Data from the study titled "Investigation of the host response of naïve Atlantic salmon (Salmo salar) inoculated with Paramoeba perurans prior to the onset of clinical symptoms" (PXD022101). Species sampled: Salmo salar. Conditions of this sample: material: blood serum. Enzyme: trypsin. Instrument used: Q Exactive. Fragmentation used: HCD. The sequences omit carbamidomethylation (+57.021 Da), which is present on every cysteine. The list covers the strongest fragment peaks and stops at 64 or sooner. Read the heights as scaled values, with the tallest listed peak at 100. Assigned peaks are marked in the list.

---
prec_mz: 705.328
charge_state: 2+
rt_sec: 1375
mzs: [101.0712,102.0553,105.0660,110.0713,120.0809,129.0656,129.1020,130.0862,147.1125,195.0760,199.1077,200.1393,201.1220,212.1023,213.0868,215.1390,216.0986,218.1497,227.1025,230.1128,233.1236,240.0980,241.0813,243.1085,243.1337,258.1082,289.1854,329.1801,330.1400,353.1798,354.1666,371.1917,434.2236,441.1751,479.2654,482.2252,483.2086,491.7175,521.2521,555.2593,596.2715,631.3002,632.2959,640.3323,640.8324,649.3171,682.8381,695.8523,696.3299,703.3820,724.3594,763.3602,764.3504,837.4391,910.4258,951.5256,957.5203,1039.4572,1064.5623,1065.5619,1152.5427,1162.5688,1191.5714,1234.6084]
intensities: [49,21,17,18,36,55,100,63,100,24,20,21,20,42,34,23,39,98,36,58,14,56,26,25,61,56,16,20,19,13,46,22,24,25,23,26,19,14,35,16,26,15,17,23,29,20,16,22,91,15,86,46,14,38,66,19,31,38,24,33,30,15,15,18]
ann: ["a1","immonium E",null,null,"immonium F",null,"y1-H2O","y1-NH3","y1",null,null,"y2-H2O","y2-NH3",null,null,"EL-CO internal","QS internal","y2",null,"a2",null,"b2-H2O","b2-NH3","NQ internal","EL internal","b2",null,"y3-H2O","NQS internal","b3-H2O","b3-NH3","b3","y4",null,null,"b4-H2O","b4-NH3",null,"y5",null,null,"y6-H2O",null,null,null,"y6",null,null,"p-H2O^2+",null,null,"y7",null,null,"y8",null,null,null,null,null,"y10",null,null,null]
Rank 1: QELEFNQSSEAK 99%
Bond coverage: 9 of 11
Protein match: Leucine-rich repeat-containing protein DDB_G0290503 isoform X1 (LOC106569441, A0ABM3CUI0)
Precursor neutral mass: 1408.641 Da